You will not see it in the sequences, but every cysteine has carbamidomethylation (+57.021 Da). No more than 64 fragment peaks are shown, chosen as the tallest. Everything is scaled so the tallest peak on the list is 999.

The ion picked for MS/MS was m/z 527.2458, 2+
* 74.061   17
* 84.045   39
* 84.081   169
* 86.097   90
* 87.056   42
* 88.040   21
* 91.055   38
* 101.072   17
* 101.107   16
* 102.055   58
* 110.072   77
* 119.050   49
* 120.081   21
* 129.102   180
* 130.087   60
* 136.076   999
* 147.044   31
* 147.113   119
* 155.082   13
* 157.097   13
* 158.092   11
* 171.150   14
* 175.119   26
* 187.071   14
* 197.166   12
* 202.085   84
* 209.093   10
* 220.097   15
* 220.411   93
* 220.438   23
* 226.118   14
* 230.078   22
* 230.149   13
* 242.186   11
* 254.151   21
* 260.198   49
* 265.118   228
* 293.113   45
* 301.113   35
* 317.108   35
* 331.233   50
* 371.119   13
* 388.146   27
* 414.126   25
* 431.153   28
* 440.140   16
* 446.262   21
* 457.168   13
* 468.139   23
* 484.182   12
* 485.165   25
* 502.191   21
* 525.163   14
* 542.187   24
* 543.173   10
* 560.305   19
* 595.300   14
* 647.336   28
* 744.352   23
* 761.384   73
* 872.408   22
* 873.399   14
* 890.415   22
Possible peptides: {"YENSNDALK": "99%"}
Modified residues: none | Chemical formula: C44H68N12O18 | Theoretical neutral mass: 1052.4775 Da | Precursor error: -0.4 ppm | Explained intensity: 76% | Bond coverage: 8 of 8 | Protein match: Rhoptry neck protein 3 (PF3D7_1252100, Q8I4R5) | Residues: 1142-1150 | Protein's organism: Plasmodium falciparum
Peak assignments:
* 74.061   17 (none)
* 84.045   39 (imm. E-H2O)
* 84.081   169 (imm. K-NH3)
* 86.097   90 (imm. L/I)
* 87.056   42 (imm. N)
* 88.040   21 (imm. D)
* 91.055   38 (none)
* 101.072   17 (none)
* 101.107   16 (imm. K)
* 102.055   58 (imm. E)
* 110.072   77 (none)
* 119.050   49 (none)
* 120.081   21 (none)
* 129.102   180 (y1-H2O)
* 130.087   60 (y1-NH3)
* 136.076   999 (imm. Y)
* 147.044   31 (none)
* 147.113   119 (y1)
* 155.082   13 (none)
* 157.097   13 (none)
* 158.092   11 (none)
* 171.150   14 (none)
* 175.119   26 (none)
* 187.071   14 (int. DA)
* 197.166   12 (none)
* 202.085   84 (none)
* 209.093   10 (none)
* 220.097   15 (none)
* 220.411   93 (none)
* 220.438   23 (none)
* 226.118   14 (none)
* 230.078   22 (int. ND)
* 230.149   13 (none)
* 242.186   11 (y2-H2O)
* 254.151   21 (none)
* 260.198   49 (y2)
* 265.118   228 (a2)
* 293.113   45 (b2)
* 301.113   35 (int. NDA)
* 317.108   35 (int. SND)
* 331.233   50 (y3)
* 371.119   13 (none)
* 388.146   27 (int. SNDA)
* 414.126   25 (none)
* 431.153   28 (int. NSND)
* 440.140   16 (none)
* 446.262   21 (y4)
* 457.168   13 (none)
* 468.139   23 (none)
* 484.182   12 (none)
* 485.165   25 (none)
* 502.191   21 (none)
* 525.163   14 (none)
* 542.187   24 (none)
* 543.173   10 (none)
* 560.305   19 (y5)
* 595.300   14 (none)
* 647.336   28 (y6)
* 744.352   23 (y7-NH3)
* 761.384   73 (y7)
* 872.408   22 (y8-H2O)
* 873.399   14 (y8-NH3)
* 890.415   22 (y8)

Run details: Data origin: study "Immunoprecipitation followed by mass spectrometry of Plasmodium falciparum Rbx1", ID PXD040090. Material from Plasmodium falciparum 3D7 was analysed. Experimental condition: genotype: episomal PfRbx1-myc expression; treatment: Myc-Trap immunoprecipitation; extract: anti-Myc immunoprecipitate eluate. Protease: trypsin. Tandem mass spectra were obtained on Q Exactive HF by means of HCD fragmentation.